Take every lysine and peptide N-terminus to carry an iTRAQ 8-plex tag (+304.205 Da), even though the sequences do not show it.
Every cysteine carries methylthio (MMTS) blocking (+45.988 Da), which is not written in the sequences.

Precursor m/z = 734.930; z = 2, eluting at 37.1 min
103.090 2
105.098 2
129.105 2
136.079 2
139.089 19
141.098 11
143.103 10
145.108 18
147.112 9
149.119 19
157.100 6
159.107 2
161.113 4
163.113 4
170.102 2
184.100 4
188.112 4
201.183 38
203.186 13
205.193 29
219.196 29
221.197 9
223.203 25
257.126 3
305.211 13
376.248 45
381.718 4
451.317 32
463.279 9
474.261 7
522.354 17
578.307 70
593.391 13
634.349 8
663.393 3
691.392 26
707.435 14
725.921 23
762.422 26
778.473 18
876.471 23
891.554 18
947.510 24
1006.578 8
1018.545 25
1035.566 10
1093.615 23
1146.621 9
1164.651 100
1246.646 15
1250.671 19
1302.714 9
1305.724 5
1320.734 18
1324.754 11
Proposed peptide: ASDIANAAK
Probability: 0.95
Lower-ranked matches: none in contention
Mods: only the fixed ones; Molecular formula: C49[13C]14H109N17[15N]2O20; Theoretical neutral mass: 1467.8507 Da; Observed mass: 1467.845 Da
Marked peaks: b_3 (578.307) | b_1 (376.248) | y_1 (451.317) | b_5 (762.422) | b_4 (691.392) | b_8 (1018.545) | b_7 (947.510) | b_6 (876.471) | precursor-H2O^2 (725.921) | y_8 (1093.615) | y_6 (891.554) | y_5 (778.473) | y_2 (522.354) | y_4 (707.435) | y_3 (593.391) | cleaved tag (305.211) | b_2 (463.279) | y_7 (1006.578) | a_4 (663.393) | ANA internal (257.126)

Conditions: The study's record names Lupinus albus and Lupinus mutabilis. The study asks how sugar starvation and asparagine feeding change the proteome of lupin embryonic axes, with a focus on lipid breakdown, peroxisomes and autophagy. Embryonic axes of white lupin and Andean lupin were isolated from imbibed seeds and cultured for 96 h in the dark on Heller medium with or without 60 mM sucrose, each with or without 35 mM asparagine. Proteins were compared by multiplexed iTRAQ labelling in three independent experiments. The sample: material: embryonic axes; time: 96 h in vitro culture; medium: Heller medium. Cleavage enzyme: trypsin. These spectra were measured on Q Exactive.